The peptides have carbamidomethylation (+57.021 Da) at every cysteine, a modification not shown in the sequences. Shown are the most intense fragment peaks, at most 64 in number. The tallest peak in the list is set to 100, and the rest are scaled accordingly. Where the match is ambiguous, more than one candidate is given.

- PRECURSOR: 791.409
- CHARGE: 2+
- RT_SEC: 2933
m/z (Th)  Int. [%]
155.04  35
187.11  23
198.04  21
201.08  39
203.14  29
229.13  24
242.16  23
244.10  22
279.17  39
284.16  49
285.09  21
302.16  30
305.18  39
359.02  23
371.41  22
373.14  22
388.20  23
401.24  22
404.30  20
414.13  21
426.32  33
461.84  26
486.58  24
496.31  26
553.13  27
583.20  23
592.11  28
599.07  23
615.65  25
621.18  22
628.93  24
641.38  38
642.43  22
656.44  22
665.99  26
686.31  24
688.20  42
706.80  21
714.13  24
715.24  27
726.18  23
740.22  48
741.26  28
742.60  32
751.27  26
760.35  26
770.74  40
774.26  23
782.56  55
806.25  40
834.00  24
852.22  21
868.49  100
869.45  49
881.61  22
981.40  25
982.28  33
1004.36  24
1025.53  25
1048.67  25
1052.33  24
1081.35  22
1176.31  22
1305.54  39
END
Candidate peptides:
- LDSGDLLQQAQEVR[Label:13C(6)15N(4)] (65%)
Annotation:
201.08: a2
229.13: b2
284.16: y2
373.14: b4
583.20: b6-H2O
740.22: y6
741.26: y6 13C
782.56: p-H2O++
868.49: y7
869.45: y7 13C
981.40: y8

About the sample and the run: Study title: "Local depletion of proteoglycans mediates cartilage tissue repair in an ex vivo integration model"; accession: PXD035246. Material from Sus scrofa domesticus was analysed. Sample details: material: articular cartilage explant; medium: SILAC DMEM with 10% dialyzed FBS, heavy arginine and lysine. Digestion enzyme: trypsin. The peptide ions were fragmented by HCD; the mass spectrometer was Orbitrap Fusion Lumos. Fragment m/z values are accurate only to about 0.5.